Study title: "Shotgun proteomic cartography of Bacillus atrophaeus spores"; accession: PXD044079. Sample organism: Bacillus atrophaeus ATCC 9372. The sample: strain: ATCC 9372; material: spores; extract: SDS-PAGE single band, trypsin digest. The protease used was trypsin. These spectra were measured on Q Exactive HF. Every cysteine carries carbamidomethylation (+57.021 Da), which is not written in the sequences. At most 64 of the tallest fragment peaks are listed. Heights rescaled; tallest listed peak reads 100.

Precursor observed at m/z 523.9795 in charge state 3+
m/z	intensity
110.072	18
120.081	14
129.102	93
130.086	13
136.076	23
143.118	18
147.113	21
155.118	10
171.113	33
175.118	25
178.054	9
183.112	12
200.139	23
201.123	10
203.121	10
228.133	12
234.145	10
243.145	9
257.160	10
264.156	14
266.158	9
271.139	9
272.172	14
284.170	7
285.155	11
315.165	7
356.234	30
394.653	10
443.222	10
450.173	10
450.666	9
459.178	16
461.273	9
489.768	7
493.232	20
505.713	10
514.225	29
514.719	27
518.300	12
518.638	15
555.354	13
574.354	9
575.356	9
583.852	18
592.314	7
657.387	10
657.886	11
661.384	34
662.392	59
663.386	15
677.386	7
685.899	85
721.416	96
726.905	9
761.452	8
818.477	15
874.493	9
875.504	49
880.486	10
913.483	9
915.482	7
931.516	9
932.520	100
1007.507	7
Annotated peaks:
120.081 b3-18^2
175.118 y1
183.112 b2-17
200.139 b2
257.160 b3
356.234 y6^2
518.300 p-17^3
518.638 p-17^3 13C
555.354 y5
583.852 y11^2
657.387 y12^2
657.886 y12^2 13C
661.384 b13-17^2
677.386 y13-17^2
685.899 y13^2
721.416 y14^2
Candidates, best first: {"KAGFGLVADRPLIGR": 0.99}
Molecular formula: C71H120N22O18 | Mass error: +1.0 ppm | Backbone bonds with an ion: 7 of 14 | Source protein: NADH dehydrogenase (BATR1942_13920, A0ABM5M0G5) | Residues: 323-337 | Protein's organism: Bacillus atrophaeus | Observed mass: 1568.917 Da
Probable second peptide in the scan: LGGGVSLNLSK, 2+, precursor 522.81. Ions: y1 147.113, b2 171.113, b3 228.133, y2 234.145, b4 285.155, y4 461.273, y5 574.354, y9 874.493, y10 931.516